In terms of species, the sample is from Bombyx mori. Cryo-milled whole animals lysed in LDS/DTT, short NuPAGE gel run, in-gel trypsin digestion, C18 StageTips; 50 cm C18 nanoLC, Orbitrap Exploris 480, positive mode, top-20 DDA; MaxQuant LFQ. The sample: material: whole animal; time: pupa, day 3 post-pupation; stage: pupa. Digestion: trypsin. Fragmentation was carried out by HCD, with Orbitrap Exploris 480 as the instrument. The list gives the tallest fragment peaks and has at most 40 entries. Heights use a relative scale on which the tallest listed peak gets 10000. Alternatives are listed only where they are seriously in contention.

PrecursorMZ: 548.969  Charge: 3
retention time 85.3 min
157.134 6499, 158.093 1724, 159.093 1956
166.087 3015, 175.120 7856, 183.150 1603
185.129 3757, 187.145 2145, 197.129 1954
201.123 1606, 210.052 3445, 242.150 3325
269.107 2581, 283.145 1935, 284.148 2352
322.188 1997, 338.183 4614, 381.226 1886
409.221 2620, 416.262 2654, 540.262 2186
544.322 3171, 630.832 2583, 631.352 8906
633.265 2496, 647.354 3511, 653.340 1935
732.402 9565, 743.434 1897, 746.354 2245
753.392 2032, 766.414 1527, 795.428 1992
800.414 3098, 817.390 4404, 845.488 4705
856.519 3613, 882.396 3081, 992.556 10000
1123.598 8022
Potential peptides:
#1 IASLHMFLTSQQIR (99%)
Chemical formula: C73H121N21O20S
Matched intensity: 65%
From protein: Vitellogenin domain-containing protein (A0A8R2AMY0)
Location: 530-543
Protein's organism: Bombyx mori
Precursor neutral mass: 1643.885 Da
Order not shown by the fragments: S3-L4, Q12-I13
Fragment matches: 175.120 y1, 416.262 y3, 544.322 y4, 631.352 y5, 732.402 y6, 845.488 y7, 992.556 y8, 1123.598 y9, 630.832 y10(2+), 766.414 y13(2+), 185.129 b2, 653.340 b6, 800.414 b7, 158.093 y1-17, 157.134 a2, 201.123 int. SL, 242.150 int. QI, 269.107 int. HM, 338.183 int. SLH, 409.221 int. ASLH